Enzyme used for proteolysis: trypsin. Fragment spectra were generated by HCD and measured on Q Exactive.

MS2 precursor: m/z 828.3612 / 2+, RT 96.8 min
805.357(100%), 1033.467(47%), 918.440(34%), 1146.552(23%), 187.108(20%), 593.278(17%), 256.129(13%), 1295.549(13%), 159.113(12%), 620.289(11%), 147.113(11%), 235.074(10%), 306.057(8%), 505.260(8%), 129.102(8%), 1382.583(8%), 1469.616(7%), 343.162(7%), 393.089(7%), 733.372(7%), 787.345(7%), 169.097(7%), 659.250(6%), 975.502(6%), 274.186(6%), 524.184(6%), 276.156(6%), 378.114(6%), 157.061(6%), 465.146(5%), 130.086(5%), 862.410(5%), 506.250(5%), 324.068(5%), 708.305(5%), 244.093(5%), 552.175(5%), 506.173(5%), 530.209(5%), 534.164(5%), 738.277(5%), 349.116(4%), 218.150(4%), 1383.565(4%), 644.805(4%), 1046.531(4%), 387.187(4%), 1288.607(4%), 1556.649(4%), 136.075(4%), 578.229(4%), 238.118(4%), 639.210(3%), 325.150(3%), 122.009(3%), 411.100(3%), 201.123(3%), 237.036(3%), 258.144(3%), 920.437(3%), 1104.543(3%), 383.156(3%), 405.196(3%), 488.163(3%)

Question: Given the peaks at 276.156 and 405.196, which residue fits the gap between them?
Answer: They sit 129.040 apart, and that matches glutamate (E) (residue mass 129.043).

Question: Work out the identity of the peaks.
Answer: y1-H2O at 129.10; y1-NH3 at 130.09; y1 at 147.11; a2 at 159.11; b2-H2O at 169.10; b2 at 187.11; internal SC[Methylthio] at 237.04; b3-H2O at 256.13; y2-H2O at 258.14; y2 at 276.16; internal SSC[Methylthio]-H2O at 306.06; internal SSC[Methylthio] at 324.07; b4-H2O at 343.16; internal C[Methylthio]LD at 378.11; y3-H2O at 387.19; y3 at 405.20; internal SSSC[Methylthio] at 411.10; internal SC[Methylthio]LD at 465.15; y4 at 506.25; internal PDSTE at 530.21; y5 at 593.28; internal PDSTEE at 659.25; y6 at 708.31; b7 at 738.28; y7-H2O at 787.35; y7 at 805.36; y8 at 918.44; y9 at 1033.47; y10 at 1146.55; y11 at 1295.55; y12 at 1382.58; y13 at 1469.62; y14 at 1556.65

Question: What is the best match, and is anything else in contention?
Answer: VSSSC[Methylthio]LDLPDSTEEK
Probability correct: 0.99
Not ruled out: nothing close

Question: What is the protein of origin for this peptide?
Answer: Regulation of nuclear pre-mRNA domain-containing protein 2 (RPRD2, Q5VT52), residues 1067 to 1081.

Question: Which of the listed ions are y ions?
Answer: y1, y2, y3, y4, y5, y6, y7, y8, y9, y10, y11, y12, y13 and y14.

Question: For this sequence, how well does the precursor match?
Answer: From the calculated m/z, 828.3606, an error of +0.8 ppm follows.